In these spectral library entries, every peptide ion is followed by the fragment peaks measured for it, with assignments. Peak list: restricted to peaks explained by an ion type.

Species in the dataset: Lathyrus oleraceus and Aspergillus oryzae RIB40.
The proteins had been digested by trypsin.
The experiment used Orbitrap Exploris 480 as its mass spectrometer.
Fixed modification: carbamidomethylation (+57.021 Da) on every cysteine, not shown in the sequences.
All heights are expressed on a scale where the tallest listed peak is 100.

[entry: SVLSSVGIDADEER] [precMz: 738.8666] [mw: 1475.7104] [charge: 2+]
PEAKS
    159.1123|37% (a2)
    175.1191|22% (y1)
    187.1075|64% (b2)
    734.2897|22% (y6)
    904.3987|100% (y8)
    1003.4722|31% (y9)
    1090.5072|26% (y10)
    1177.5283|35% (y11)
Probability correct: 90%

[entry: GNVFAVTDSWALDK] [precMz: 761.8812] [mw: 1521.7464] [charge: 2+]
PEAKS
    120.0811|17% (immonium F)
    155.0461|9% (b2-NH3)
    172.0717|100% (b2)
    191.1182|5% (int. FA-CO)
    219.1136|11% (int. FA)
    243.1453|15% (a3)
    262.1399|14% (y2)
    271.1393|57% (b3)
    318.1805|7% (int. VFA)
    375.2252|9% (y3)
    401.1811|5% (b4-NH3)
    418.2066|6% (b4)
    446.2627|11% (y4)
    472.2226|17% (b5-NH3)
    489.2459|12% (b5)
    571.2885|6% (b6-NH3)
    588.3146|8% (b6)
    632.3307|9% (y5)
    719.3752|16% (y6)
    834.4049|14% (y7)
    935.4465|63% (y8)
    1034.5194|51% (y9)
    1088.5330|9% (y10-NH3)
    1105.5491|73% (y10)
    1252.6204|53% (y11)
Probability correct: 99%

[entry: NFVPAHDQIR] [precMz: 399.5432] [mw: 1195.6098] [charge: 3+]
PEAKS
    120.0810|18% (immonium F)
    141.1029|5% (int. PA-CO)
    158.0927|3% (y1-NH3)
    169.0977|5% (int. PA)
    175.1186|10% (y1)
    234.1236|23% (a2)
    245.0914|3% (b2-NH3)
    262.1200|3% (b2)
    279.4842|7% (y7+++)
    334.6776|41% (y5++)
    361.1935|3% (b3)
    370.1946|17% (y6++)
    409.7164|5% (y7-H2O++)
    416.2645|7% (y3)
    418.7219|100% (y7++)
    441.2213|5% (b4-NH3)
    468.2578|11% (y8++)
    531.2906|16% (y4)
    668.3533|17% (y5)
    739.3879|12% (y6)
    836.4404|9% (y7)
Probability correct: 99%

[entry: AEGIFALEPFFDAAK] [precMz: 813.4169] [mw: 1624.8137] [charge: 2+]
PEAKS
    120.0808|21% (immonium F)
    129.1029|5% (y1-H2O)
    173.0923|13% (a2)
    187.0717|3% (int. EG)
    191.1180|4% (int. FA-CO)
    201.0869|32% (b2)
    218.1511|4% (y2)
    219.1134|10% (int. FA)
    245.1295|5% (int. PF)
    258.1082|77% (b3)
    272.1602|3% (y3-NH3)
    289.1878|8% (y3)
    300.1555|4% (int. EGI)
    318.1819|10% (int. GIF)
    332.1969|5% (int. IFA)
    343.1973|45% (a4)
    371.1939|17% (b4)
    389.2203|7% (int. GIFA)
    392.1981|4% (int. PFF)
    404.2145|8% (y4)
    405.1768|7% (int. FDAA)
    447.2274|3% (int. EGIF)
    461.2428|4% (int. FALE)
    490.2688|9% (a5)
    500.2511|7% (b5-H2O)
    507.2246|15% (int. PFFD)
    518.2610|6% (b5)
    551.2825|12% (y5)
    561.3029|9% (a6)
    578.2613|8% (int. PFFDA)
    589.2994|6% (b6)
    649.2999|7% (int. PFFDAA)
    698.3530|4% (y6)
    777.3977|4% (y7-H2O)
    795.4038|100% (y7)
    906.4382|15% (y8-H2O)
    924.4460|35% (y8)
    1037.5306|48% (y9)
    1108.5662|54% (y10)
    1255.6384|86% (y11)
Probability correct: 99%

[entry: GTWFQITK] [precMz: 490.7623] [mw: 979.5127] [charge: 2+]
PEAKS
    120.0809|83% (immonium F)
    129.1026|57% (y1-H2O)
    130.0867|48% (y1-NH3)
    131.0820|56% (a2)
    141.0667|22% (b2-H2O)
    147.1129|76% (y1)
    159.0772|28% (b2)
    159.0926|100% (immonium W)
    248.1619|32% (y2)
    361.2434|17% (y3)
    403.2164|42% (y6-NH3++)
    462.2138|22% (int. WFQ)
    636.3764|86% (y5)
    822.4617|39% (y6)
Probability correct: 98%